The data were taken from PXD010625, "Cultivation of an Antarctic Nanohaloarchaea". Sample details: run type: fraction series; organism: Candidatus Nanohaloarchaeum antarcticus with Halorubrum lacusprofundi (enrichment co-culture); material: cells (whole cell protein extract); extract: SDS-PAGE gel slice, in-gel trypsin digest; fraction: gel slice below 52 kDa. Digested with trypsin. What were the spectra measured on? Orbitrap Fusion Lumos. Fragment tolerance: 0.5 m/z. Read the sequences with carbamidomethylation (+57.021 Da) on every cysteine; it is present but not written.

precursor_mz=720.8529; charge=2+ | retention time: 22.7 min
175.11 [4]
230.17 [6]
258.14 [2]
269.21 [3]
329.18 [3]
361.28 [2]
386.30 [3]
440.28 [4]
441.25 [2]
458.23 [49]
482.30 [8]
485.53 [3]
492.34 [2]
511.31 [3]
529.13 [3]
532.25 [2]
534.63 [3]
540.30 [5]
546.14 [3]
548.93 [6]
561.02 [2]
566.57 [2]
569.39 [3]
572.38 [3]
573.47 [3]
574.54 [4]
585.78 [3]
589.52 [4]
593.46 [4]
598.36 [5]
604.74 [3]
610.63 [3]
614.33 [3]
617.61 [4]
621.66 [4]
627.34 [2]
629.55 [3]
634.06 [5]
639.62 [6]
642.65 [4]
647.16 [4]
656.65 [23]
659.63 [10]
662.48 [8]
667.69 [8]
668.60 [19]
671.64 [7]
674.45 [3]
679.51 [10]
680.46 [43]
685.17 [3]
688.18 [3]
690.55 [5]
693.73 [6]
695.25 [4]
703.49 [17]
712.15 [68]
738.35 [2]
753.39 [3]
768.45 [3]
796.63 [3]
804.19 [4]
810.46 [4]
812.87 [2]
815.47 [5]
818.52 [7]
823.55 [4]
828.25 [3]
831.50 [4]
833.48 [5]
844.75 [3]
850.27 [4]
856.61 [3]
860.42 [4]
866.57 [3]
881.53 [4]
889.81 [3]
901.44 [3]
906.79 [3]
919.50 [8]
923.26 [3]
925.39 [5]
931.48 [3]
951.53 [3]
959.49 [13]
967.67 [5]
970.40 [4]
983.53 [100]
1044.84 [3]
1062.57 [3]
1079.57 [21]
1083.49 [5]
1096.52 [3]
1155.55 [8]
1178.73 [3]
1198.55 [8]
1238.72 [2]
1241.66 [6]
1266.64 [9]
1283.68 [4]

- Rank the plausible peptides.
  ERGDPAFGEHVAR, 99%

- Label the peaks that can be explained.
  175.11 y1, 258.14 a2, 269.21 b2-17, 440.28 b4-18, 458.23 b4, 482.30 y4, 656.65 y12^2+, 712.15 p-18^2+, 815.47 y7, 931.48 a9, 959.49 b9, 983.53 y9, 1079.57 b10-17, 1096.52 b10, 1155.55 y11, 1266.64 b12

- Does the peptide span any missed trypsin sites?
  The count is 1, after R2.

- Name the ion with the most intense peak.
  The signal at m/z 983.53 corresponds to y9, namely the last 9 residues (PAFGEHVAR), charge 1+.